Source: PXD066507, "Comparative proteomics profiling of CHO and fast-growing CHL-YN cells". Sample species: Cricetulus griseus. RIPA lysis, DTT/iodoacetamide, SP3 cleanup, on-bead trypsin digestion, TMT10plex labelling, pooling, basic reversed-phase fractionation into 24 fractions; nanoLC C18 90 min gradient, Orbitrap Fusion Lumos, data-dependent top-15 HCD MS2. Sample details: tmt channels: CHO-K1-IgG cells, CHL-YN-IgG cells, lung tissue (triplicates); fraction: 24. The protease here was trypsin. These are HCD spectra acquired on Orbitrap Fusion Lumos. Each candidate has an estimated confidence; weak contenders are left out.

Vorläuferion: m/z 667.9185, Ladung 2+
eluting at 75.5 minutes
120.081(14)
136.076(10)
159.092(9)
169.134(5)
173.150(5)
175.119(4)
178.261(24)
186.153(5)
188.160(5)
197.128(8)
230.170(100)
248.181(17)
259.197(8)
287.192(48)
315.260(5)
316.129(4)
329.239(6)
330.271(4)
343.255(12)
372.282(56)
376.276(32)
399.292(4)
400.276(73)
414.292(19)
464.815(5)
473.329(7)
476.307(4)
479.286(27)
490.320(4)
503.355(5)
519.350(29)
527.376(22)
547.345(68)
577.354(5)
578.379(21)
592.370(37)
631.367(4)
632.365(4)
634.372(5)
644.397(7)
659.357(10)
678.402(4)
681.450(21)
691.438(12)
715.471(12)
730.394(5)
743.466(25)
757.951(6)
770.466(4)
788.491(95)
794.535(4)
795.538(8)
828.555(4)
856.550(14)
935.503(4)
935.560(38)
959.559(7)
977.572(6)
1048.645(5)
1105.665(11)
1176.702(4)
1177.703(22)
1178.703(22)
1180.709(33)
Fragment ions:
mz,ion
376.276,y(1)
479.286,y(2)
592.370,y(3)
691.438,y(4)
788.491,y(5)
935.560,y(6)
1048.645,y(7)
287.192,b(1)
400.276,b(2)
547.345,b(3)
644.397,b(4)
743.466,b(5)
856.550,b(6)
959.559,b(7)
259.197,a(1)
372.282,a(2)
519.350,a(3)
715.471,a(5)
828.555,a(6)
169.134,int PV-CO
197.128,int PV
120.081,immonium F
230.170,tag ion
Match: [+229.1629]-GIFPVLCK[+229.1629] - 99%
Mods: a TMT 6/10/11-plex tag on the N-terminus and a TMT 6/10/11-plex tag on K8
Molecular formula: C58[13C]8H109N11[15N]2O13S
Error: +2.0 ppm
Measured neutral mass: 1333.822 Da
Order not shown by the fragments: none